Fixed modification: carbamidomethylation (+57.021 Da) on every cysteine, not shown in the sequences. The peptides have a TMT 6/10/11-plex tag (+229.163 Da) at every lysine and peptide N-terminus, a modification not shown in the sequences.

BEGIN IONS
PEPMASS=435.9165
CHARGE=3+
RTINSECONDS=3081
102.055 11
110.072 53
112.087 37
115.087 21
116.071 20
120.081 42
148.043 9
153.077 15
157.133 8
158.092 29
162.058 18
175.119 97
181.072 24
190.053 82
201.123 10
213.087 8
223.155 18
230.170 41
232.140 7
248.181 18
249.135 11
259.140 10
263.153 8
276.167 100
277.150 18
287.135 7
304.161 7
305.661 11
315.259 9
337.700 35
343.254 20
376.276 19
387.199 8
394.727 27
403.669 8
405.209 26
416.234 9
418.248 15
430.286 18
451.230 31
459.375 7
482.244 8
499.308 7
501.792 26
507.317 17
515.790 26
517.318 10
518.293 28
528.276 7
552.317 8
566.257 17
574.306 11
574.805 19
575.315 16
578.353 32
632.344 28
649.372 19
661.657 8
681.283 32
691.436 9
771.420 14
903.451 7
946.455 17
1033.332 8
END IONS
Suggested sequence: LSSDRLETR - 0.99
Modifications: only the fixed ones
Monoisotopic mass: 1304.7251 Da
Explained intensity: 45%
Bond coverage: 8 of 8
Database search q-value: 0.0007
From protein: Unconventional myosin-XVIIIa (Myo18a, Q9JMH9)
Organism: Mus musculus
Fragment ions: imm(E) 102.055; imm(R-NH3) 112.087; y1-NH3 158.092; y1 175.119; intact tag 230.170; y2-NH3 259.140; y2 276.167; a1 315.259; y5^2 337.700; b1 343.254; y3-H2O 387.199; b5^2 394.727; y3 405.209; b2 430.286; y8^2 482.244; b3-H2O 499.308; b7^2 515.790; b3 517.318; y4 518.293; b4 632.344; b5-NH3 771.420; y8-NH3 946.455

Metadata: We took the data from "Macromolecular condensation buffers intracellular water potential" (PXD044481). Source organism: Mus musculus. Recorded for this sample: material: primary lung fibroblasts; tmt channels: control, hypoosmotic, hyperosmotic, low temperature, high temperature (duplicates) mixed in one run. The proteins were cleaved with trypsin. Instrument: Q Exactive; fragmentation: HCD.